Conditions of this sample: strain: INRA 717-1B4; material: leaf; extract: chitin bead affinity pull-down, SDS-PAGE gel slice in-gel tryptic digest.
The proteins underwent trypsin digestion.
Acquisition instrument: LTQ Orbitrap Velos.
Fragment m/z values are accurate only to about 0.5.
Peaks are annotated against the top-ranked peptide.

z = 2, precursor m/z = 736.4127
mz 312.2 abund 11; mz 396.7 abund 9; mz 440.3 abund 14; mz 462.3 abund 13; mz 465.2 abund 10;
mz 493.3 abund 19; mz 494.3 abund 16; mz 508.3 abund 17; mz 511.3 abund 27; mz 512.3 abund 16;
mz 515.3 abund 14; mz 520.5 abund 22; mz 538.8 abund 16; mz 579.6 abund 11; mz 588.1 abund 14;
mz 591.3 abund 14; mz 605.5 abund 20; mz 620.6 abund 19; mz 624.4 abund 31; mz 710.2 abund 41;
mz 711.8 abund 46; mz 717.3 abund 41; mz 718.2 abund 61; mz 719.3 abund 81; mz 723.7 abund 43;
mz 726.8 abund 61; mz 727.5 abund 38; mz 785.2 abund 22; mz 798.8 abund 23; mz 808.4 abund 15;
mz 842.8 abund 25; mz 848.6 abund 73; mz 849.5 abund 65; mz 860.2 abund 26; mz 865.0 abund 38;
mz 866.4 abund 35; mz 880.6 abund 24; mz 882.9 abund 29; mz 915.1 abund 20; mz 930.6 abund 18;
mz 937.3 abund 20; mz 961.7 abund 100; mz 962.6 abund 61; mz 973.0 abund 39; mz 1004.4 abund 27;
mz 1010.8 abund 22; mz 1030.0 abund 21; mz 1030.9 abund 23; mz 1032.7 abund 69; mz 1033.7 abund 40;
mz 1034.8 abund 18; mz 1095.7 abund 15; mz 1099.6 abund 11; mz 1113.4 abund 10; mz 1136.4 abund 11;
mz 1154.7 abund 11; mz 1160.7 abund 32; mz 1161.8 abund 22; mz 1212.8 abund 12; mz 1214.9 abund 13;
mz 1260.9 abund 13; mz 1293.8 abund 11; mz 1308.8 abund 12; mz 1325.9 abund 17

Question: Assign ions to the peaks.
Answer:
- b3, 312.2
- b4, 440.3
- b5-H2O, 493.3
- b5, 511.3
- y4, 520.5
- b6, 624.4
- precursor-H2O++, 727.5
- y7, 848.6
- y8, 961.7
- y8 13C, 962.6
- y9, 1032.7
- y9 13C, 1033.7
- b10, 1099.6
- y10, 1160.7
- y10 13C, 1161.8
- b11, 1212.8
- b12-NH3, 1308.8
- b12, 1325.9

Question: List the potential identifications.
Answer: PDVQALVNDFLIK 0.99

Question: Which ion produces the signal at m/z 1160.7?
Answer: For m/z 1160.7, the assignment is y10: the last 10 residues (QALVNDFLIK), charge 1+.

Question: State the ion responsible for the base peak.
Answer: You are looking at y8 at m/z 961.7, which corresponds to the last 8 residues (LVNDFLIK), charge 1+.

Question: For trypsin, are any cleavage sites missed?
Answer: None.

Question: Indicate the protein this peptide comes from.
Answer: Translation initiation factor eIF2B subunit beta (POPTR_003G198700, B9GWM6, Populus trichocarpa), residues 2 to 14; number of other genes with the same peptide: 5.